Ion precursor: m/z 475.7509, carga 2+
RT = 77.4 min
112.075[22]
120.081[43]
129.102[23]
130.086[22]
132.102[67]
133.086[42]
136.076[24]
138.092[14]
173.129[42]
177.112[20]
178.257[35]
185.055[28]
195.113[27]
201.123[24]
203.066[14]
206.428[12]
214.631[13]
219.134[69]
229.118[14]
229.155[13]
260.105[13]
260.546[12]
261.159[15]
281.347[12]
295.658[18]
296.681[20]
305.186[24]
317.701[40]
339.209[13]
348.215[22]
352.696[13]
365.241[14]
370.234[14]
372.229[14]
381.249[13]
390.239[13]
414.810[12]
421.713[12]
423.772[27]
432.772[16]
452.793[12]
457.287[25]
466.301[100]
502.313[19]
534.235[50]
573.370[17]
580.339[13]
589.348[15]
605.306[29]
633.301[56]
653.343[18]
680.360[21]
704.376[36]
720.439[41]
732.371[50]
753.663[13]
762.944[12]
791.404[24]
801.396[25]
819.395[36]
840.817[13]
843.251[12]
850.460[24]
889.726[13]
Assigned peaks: 132.102 (y1) | 219.134 (y2) | 573.370 (y5) | 720.439 (y6) | 534.235 (b4) | 633.301 (b5) | 732.371 (b6) | 819.395 (b7) | 201.123 (y2-H2O) | 801.396 (b7-H2O) | 203.066 (a2) | 605.306 (a5) | 704.376 (a6) | 791.404 (a7) | 502.313 (FRVV internal) | 120.081 (imm F)
Sequence: DDFRVVSL
Conf.: near certain
Elemental formula: C42H67N11O14; Share of listed intensity explained: 38%; Bond coverage: 6 of 7; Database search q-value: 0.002; Source protein: SEC23-interacting protein (SEC23IP, Q9Y6Y8); Species: Homo sapiens; Order not shown by the fragments: none

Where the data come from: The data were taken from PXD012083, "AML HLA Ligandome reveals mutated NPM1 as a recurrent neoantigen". Organism: Homo sapiens. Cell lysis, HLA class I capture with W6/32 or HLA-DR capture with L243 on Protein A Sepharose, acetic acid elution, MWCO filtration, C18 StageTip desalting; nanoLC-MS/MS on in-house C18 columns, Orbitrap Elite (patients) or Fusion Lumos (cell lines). Experimental condition: clinical group: acute myeloid leukemia; extract: HLA-bound peptides (immunoprecipitation). Measurement was carried out with no protease digestion. The data were collected using HCD fragmentation.